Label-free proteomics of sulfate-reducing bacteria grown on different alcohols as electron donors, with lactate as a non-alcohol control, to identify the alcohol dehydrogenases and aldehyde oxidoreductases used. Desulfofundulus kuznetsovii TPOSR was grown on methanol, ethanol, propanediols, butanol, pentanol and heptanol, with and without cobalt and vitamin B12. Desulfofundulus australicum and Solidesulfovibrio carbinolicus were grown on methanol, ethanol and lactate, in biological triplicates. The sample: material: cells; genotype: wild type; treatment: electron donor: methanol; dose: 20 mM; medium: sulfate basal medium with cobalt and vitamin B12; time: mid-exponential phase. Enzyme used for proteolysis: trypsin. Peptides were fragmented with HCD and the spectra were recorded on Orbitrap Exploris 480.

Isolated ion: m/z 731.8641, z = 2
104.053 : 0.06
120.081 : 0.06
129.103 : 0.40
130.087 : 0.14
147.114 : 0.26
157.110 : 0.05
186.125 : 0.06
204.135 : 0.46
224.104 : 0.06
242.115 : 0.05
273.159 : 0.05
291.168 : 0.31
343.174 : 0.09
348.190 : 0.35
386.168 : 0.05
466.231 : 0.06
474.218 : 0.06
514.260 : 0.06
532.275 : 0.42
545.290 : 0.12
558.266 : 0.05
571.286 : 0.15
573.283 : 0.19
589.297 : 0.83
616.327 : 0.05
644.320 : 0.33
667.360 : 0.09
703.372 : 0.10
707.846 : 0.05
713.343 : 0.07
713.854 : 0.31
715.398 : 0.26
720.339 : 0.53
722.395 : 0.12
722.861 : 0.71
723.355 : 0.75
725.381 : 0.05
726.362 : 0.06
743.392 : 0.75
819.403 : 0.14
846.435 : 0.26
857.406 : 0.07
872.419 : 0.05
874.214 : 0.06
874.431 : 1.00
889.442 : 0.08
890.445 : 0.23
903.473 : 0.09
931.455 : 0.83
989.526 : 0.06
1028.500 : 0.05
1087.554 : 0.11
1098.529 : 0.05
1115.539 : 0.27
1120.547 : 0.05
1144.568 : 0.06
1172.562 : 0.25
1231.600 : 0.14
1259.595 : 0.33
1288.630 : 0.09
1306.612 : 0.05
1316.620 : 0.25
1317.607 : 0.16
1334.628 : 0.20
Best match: RGEMVAVMGPSGSGK, 99%
Modifications: none
Chemical formula: C59H103N19O20S2
Mass error: +4.7 ppm
Bonds covered: 13 of 14
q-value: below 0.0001
Protein match: Macrolide ABC transporter ATP-binding protein (C3Y92_01710, A0A4P6HI40)
Observed mass: 1461.714 Da
Residues whose order the peaks leave open: G2-E3
What each peak is: imm(M) 104.053 | y1-H2O 129.103 | y1-NH3 130.087 | y1 147.114 | y2-H2O 186.125 | y2 204.135 | internal-GPS-H2O 224.104 | internal-GPS 242.115 | y3-H2O 273.159 | y3 291.168 | b3 343.174 | y4 348.190 | internal-PSGSG 386.168 | b9++ 466.231 | b4 474.218 | y6-H2O 514.260 | y6 532.275 | a5 545.290 | y7-H2O 571.286 | b5 573.283 | y7 589.297 | a6 616.327 | b6 644.320 | a7 715.398 | y8 720.339 | parent-H2O++ 722.861 | parent-NH3++ 723.355 | b7-H2O 725.381 | b7-NH3 726.362 | b7 743.392 | y9 819.403 | a8 846.435 | b8-NH3 857.406 | b8 874.431 | y10 890.445 | b9 931.455 | b10 1028.500 | b11 1115.539 | y12 1120.547 | a12 1144.568 | b12 1172.562 | a13 1231.600 | b13 1259.595 | y14 1306.612 | b14 1316.620